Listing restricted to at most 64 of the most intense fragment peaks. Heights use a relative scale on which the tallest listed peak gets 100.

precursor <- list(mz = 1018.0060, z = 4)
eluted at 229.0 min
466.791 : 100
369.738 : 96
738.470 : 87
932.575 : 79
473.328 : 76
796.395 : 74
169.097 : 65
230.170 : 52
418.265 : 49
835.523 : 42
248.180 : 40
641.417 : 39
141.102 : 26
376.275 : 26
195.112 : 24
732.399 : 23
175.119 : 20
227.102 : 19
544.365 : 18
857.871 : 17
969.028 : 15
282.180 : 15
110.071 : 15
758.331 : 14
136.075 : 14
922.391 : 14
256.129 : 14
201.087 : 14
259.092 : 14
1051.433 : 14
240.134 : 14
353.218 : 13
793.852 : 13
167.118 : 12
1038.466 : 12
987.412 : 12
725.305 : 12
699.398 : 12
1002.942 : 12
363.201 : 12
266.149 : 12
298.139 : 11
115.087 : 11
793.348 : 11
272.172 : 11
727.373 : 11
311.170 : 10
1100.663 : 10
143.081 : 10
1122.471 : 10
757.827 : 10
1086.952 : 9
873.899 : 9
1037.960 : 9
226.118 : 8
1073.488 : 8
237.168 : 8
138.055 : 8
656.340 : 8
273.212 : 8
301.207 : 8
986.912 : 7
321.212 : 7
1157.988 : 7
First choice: (tmt)-AM(ox)HAAS(ph)PPPAEEAEEEEAAAAASPAIAAPAPPPPAPK(tmt) selected as M+2 [98%]
Calculated monoisotopic mass: 4065.9801 Da | Bonds covered: 20 of 36 | From protein: Uncharacterized protein (CHLRE_11g477100v5, A0A2K3D8F0) | Residues: 499-535 | Observed mass: 4067.995 Da (M+2 peak) | Residues the ladder does not order: M2-A4, S6-E12, A21-A28, P29-A30
Ion assignments:
466.791,y7^2+
369.738,y5^2+
738.470,y5
932.575,y7
473.328,y2
796.395,b6-H3PO4
169.097,int PA
230.170,whole tag
418.265,y6^2+
835.523,y6
641.417,y4
141.102,int PA-CO
376.275,y1
195.112,int PP
544.365,y3
857.871,b14^2+
282.180,int PAI
110.071,immonium H
758.331,b12^2+ 13C
922.391,b15^2+
256.129,int ASP
201.087,int AE
259.092,int EE
1051.433,b17^2+
240.134,int AAP
353.218,int PAIA
793.852,b13^2+ 13C
167.118,int PP-CO
1038.466,b18-H3PO4^2+ 13C
987.412,b16^2+ 13C
363.201,int PPPA
266.149,int PPA
298.139,int PAE
115.087,int AA-CO
793.348,b13^2+
727.373,b5
311.170,int AAPA
1100.663,y9
143.081,int AA
1122.471,b19^2+
757.827,b12^2+
1086.952,b18^2+
1037.960,b18-H3PO4^2+
1073.488,b19-H3PO4^2+
237.168,y2^2+
656.340,b4
273.212,a1
301.207,b1
986.912,b16^2+
321.212,y4^2+
1157.988,b20^2+

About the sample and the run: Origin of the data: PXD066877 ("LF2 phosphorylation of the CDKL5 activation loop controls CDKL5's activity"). The sample originates from Chlamydomonas reinhardtii. Sample conditions: method: TMT 6-plex, Q Exactive Plus. Protease for the digest: trypsin. Precursors were fragmented using HCD.